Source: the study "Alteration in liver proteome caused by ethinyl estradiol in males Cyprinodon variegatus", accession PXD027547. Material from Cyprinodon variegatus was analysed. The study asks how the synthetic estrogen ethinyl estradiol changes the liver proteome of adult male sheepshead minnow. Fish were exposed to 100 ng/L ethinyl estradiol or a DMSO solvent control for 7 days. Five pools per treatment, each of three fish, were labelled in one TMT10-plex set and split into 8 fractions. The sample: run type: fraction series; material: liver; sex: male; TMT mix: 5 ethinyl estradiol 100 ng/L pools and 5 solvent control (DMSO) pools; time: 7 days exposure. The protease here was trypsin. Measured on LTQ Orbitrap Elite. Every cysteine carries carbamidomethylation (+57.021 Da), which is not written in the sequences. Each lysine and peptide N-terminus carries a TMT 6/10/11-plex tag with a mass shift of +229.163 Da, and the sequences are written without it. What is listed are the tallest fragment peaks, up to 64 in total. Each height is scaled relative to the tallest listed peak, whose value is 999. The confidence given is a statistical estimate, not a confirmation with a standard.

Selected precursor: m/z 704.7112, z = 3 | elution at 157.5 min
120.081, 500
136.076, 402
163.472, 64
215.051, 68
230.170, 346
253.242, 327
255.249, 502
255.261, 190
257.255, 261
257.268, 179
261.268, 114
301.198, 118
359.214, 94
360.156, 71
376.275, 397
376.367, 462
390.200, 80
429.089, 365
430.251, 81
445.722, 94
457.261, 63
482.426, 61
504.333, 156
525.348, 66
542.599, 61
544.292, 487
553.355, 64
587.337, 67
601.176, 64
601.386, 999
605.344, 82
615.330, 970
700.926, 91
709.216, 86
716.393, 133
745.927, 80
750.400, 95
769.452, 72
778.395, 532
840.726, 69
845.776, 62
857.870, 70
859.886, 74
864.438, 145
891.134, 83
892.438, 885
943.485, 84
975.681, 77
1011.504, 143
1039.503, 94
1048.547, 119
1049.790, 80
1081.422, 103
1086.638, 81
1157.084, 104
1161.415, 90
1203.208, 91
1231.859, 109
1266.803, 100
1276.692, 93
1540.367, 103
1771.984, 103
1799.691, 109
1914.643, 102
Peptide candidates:
* EANAYNFIMDLPQK (high)
Modified residues: only the fixed ones
Formula: C90[13C]8H152N20[15N]2O27S
Intensity explained: 54%
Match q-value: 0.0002
Measured neutral mass: 2111.112 Da
Peak identities: 120.081 is F immonium, 136.076 is Y immonium, 230.170 is tag ion, 301.198 is y3++, 359.214 is b1, 360.156 is internal IMD, 376.275 is y1, 430.251 is b2, 504.333 is y2, 544.292 is b3, 587.337 is a4, 601.386 is y3, 615.330 is b4, 750.400 is a5, 778.395 is b5, 864.438 is a6, 892.438 is b6, 1011.504 is a7, 1039.503 is b7